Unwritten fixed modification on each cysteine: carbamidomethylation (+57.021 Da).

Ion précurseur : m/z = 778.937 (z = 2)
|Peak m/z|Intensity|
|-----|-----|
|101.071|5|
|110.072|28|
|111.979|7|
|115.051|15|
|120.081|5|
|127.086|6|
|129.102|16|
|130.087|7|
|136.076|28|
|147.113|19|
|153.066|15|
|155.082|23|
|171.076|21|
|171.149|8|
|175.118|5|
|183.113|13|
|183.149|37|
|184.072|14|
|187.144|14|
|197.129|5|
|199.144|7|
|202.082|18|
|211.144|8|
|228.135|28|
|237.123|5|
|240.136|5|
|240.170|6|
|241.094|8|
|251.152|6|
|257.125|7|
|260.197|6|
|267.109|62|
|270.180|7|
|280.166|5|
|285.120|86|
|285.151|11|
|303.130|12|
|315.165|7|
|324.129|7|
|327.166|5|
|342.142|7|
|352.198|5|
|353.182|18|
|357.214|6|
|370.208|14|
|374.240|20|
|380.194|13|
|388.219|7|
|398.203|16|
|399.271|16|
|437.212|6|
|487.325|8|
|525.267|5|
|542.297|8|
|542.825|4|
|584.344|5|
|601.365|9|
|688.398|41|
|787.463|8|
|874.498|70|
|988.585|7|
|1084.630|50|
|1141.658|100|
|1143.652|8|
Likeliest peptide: GGSTIGPISVSNLNIK, probability 99%
Modified residues: none
Formula: C67H117N19O23
Monoisotopic mass: 1555.8570 Da
Intensity explained: 61%
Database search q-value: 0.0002
From protein: M18 family aminopeptidase (TPE_0818, S6A870)
Protein positions: 382-397
Stretches of unproven order: P7-I8
Assignments: {"147.113": "y1", "260.197": "y2", "374.240": "y3", "487.325": "y4", "601.365": "y5", "688.398": "y6", "787.463": "y7", "874.498": "y8", "1084.630": "y10", "542.825": "y10(2+)", "1141.658": "y11", "115.051": "b2", "202.082": "b3", "303.130": "b4", "129.102": "y1-18", "130.087": "y1-17", "357.214": "y3-17", "584.344": "y5-17", "184.072": "b3-18", "285.120": "b4-18", "398.203": "b5-18", "127.086": "GP-28 internal", "155.082": "GP internal", "183.149": "PI-28 internal", "211.144": "PI internal", "228.135": "NL internal", "315.165": "SNL internal"}

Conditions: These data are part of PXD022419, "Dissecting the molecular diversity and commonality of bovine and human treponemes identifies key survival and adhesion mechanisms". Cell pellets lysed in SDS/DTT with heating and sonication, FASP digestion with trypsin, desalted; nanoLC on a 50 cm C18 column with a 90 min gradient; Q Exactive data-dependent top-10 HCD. Recorded for this sample: organism: Treponema pedis; material: cell pellet. Proteolysis: trypsin. The experiment used Q Exactive as its mass spectrometer.